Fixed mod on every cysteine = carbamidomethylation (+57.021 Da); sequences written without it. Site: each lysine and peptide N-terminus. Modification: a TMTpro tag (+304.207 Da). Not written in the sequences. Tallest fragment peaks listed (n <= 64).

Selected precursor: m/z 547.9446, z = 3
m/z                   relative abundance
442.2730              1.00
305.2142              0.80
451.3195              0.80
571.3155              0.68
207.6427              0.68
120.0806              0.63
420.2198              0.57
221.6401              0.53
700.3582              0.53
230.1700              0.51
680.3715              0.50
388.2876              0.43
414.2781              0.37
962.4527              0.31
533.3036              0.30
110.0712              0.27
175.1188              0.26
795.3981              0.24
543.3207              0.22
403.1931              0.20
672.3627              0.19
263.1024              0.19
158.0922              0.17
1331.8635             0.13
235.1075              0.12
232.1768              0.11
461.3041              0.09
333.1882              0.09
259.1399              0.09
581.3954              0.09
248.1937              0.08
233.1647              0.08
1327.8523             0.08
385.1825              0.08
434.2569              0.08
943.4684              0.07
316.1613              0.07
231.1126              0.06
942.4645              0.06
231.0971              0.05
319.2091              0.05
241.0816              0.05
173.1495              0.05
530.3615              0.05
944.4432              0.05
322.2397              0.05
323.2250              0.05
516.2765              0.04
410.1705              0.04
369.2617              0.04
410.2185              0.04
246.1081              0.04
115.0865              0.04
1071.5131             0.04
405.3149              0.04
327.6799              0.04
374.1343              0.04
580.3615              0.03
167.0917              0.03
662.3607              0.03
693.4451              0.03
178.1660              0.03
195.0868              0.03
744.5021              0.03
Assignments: 110.0712 is imm H, 120.0806 is imm F, 158.0922 is y1-NH3, 175.1188 is y1, 221.6401 is b1^2+, 235.1075 is internal-FD-CO, 246.1081 is internal-SGT, 259.1399 is y2-NH3, 263.1024 is internal-FD, 305.2142 is tag ion, 316.1613 is y3-NH3, 333.1882 is y3, 403.1931 is y4-NH3, 410.1705 is internal-FDF, 414.2781 is a1, 420.2198 is y4, 442.2730 is b1, 516.2765 is y5-NH3, 533.3036 is y5, 543.3207 is a2, 571.3155 is b2, 662.3607 is y6-H2O, 672.3627 is a3, 680.3715 is y6, 700.3582 is b3, 795.3981 is y7, 942.4645 is y8, 944.4432 is b5-H2O, 962.4527 is b5, 1071.5131 is y9
Candidate peptides:
1. HEEFDFISGTR, 99%
Calculated mass: 1640.8119 Da
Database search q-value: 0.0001
Neutral mass: 1640.812 Da
Residues the ladder does not order: G9-T10

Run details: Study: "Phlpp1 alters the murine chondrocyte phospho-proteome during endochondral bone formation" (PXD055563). The sample derives from Mus musculus. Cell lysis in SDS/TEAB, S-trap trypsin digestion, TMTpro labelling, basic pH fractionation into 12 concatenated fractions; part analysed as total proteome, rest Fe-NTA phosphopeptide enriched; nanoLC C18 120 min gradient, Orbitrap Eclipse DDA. Recorded for this sample: material: chondrocytes; extract: total protein (unenriched); fraction: 08. Proteolysis: trypsin.